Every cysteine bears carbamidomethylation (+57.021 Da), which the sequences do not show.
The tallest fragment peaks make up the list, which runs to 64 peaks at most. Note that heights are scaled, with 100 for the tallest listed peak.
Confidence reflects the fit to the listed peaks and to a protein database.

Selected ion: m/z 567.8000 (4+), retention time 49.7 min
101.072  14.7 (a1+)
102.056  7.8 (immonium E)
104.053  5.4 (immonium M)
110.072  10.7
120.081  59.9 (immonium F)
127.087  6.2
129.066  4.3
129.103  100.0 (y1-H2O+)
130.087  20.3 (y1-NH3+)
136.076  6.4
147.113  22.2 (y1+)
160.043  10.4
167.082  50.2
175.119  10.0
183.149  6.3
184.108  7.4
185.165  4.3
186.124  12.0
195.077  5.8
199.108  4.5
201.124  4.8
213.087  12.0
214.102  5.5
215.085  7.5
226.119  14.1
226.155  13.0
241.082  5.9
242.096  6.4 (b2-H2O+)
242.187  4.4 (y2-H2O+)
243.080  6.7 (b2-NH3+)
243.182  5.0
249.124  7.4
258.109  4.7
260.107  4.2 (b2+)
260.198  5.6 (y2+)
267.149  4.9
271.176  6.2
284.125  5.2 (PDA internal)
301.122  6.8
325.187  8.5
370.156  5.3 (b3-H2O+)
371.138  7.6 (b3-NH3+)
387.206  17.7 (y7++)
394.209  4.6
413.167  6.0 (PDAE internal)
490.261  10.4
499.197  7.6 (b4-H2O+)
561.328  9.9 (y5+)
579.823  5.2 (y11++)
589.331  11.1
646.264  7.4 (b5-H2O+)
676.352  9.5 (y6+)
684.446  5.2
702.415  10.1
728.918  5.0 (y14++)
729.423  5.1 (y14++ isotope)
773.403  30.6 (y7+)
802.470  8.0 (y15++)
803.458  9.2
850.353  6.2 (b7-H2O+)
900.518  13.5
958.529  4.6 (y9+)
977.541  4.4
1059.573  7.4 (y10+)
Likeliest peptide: QMQEFFGLKVTGKPDAETLK with an M+1 precursor 0.90
Mods: none
Chemical formula: C102H163N25O31S
Theoretical neutral mass: 2266.1668 Da
Source protein: Interstitial collagenase (MMP1, P03956)
Precursor neutral mass: 2267.171 Da (M+1 peak)

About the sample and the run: The sample analysed here came from Homo sapiens. The sample: strain: HUVEC (primary human umbilical vein endothelial cells); material: cell culture supernatant (secretome); treatment: interleukin-1 beta; method: shotgun LC-MS/MS, Q Exactive. Proteolysis: trypsin. Note that fragmentation was by HCD.